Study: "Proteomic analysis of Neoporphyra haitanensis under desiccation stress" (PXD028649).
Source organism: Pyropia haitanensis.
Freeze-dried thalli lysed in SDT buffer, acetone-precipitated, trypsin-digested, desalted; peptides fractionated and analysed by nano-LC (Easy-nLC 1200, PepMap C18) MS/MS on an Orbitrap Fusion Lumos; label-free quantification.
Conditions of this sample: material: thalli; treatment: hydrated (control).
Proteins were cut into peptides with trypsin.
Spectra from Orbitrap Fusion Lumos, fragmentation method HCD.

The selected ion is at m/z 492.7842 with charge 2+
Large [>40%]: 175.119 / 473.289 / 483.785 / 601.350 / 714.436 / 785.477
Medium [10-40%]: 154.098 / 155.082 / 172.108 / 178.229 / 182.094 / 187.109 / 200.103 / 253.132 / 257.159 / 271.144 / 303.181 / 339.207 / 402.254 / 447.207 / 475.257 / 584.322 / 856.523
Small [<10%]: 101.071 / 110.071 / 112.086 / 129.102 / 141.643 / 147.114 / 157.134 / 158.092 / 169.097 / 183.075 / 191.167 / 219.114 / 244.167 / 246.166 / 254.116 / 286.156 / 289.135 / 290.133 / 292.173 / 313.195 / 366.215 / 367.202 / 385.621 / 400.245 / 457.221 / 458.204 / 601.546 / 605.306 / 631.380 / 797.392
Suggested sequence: QAAIQAVQR [confident, 99%]
Chemical formula: C41H73N15O13; Matched intensity: 69%; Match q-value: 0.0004; From protein: Pyruvate dehydrogenase E1 component subunit alpha (odpA, M9PQP1); Residues: 238-246; Neutral mass: 983.554 Da; Order not fixed by the main ion series: none
Peak labels:
601.350: y5
785.477: y7
483.785: prec-H2O²⁺
175.119: y1
473.289: y4
714.436: y6
182.094: b2-H2O
584.322: y5-NH3
402.254: y3
172.108: a2
200.103: b2
253.132: b3-H2O
856.523: y8
271.144: b3
303.181: y2
101.071: a1
254.116: b3-NH3
286.156: y2-NH3
366.215: b4-H2O
183.075: b2-NH3
367.202: b4-NH3
158.092: y1-NH3